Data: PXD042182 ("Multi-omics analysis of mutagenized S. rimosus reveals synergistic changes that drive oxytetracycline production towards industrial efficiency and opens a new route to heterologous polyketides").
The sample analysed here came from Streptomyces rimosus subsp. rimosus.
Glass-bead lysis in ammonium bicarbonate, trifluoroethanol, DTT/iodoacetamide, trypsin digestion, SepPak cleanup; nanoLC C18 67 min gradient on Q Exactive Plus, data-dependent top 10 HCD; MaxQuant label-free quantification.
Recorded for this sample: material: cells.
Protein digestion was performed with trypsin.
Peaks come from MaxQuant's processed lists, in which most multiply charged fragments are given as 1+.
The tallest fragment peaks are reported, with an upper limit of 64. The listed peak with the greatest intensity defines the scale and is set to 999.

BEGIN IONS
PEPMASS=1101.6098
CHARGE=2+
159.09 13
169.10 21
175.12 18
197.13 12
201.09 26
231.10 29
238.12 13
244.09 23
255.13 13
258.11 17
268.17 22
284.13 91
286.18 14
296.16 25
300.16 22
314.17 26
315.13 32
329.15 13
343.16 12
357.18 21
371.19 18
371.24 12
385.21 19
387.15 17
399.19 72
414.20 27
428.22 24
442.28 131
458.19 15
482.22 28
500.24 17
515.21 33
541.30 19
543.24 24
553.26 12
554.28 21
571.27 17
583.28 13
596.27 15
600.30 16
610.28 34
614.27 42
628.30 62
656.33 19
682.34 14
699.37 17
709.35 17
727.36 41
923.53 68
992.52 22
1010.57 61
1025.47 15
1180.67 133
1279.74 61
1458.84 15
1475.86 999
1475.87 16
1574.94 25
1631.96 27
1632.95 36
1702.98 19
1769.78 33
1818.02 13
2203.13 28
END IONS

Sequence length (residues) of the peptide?
Length: 23 residues.

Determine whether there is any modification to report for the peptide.
No modifications to list.

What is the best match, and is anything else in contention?
* EAIADAGVPVVGLSPIVGDAPVR: confident

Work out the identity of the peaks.
int. AP at 169.10 | y1 at 175.12 | int. VP at 197.13 | b2 at 201.09 | int. DAG at 244.09 | int. ADA at 258.11 | int. APV at 268.17 | int. DAP at 284.13 | a3 at 286.18 | b3-H2O at 296.16 | int. IAD at 300.16 | b3 at 314.17 | int. ADAG at 315.13 | int. DAGV at 343.16 | int. AIAD at 371.19 | y3 at 371.24 | b4 at 385.21 | y4 at 442.28 | b5-H2O at 482.22 | b5 at 500.24 | b6-H2O at 553.26 | b6 at 571.27 | a7 at 600.30 | b7-H2O at 610.28 | b7 at 628.30 | a8 at 699.37 | b8-H2O at 709.35 | b8 at 727.36 | y9 at 923.53 | y10 at 1010.57 | y12 at 1180.67 | y13 at 1279.74 | y15-NH3 at 1458.84 | y15 at 1475.86 | y16 at 1574.94 | y17 at 1631.96 | y18 at 1702.98 | y19 at 1818.02

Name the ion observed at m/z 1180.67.
m/z 1180.67 is y12: the last 12 residues (GLSPIVGDAPVR), charge 1+.

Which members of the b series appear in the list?
b2, b3, b4, b5, b6, b7 and b8.

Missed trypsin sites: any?
Count: 0.